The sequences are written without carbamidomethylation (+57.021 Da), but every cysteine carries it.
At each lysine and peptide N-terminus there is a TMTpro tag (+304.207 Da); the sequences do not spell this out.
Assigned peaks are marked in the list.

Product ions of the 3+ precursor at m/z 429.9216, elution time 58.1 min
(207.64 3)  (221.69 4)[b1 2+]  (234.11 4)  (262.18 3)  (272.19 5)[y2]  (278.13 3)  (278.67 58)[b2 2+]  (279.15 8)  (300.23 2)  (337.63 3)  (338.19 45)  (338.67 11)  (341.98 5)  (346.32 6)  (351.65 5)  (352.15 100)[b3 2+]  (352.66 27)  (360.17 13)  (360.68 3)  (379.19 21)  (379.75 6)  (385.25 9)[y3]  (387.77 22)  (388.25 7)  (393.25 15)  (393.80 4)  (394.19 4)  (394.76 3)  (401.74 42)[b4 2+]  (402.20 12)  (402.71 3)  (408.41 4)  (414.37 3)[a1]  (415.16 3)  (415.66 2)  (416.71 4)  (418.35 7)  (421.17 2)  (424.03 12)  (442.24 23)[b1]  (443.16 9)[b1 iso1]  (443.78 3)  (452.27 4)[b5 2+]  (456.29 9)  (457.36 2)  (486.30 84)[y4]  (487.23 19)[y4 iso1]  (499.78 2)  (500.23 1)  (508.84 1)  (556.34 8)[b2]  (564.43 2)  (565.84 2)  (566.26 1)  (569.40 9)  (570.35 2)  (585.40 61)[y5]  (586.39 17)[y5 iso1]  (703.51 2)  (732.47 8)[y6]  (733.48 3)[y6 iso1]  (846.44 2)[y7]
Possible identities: {"HNFVTLPR": 0.99}
Mods: only the fixed ones
Chemical formula: C53[13C]7H95N15[15N]2O14
Calculated mass: 1286.7420 Da
Precursor mass error: +0.8 ppm
Cleavages seen: 6 of 7
Protein's organism: Streptomyces formicae
Stretches of unproven order: P7-R8

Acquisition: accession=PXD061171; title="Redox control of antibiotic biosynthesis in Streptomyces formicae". The sample is from Streptomyces formicae. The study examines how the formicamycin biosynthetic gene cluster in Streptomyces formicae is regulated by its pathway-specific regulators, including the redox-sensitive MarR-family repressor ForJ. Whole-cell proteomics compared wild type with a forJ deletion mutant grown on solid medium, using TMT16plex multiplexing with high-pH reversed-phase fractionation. Sample details: material: whole-cell biomass; medium: SFM agar; time: 5 days growth. Digestion enzyme: trypsin. Measured on Orbitrap Eclipse (CID). MS2 resolution: low (0.5 m/z tolerance).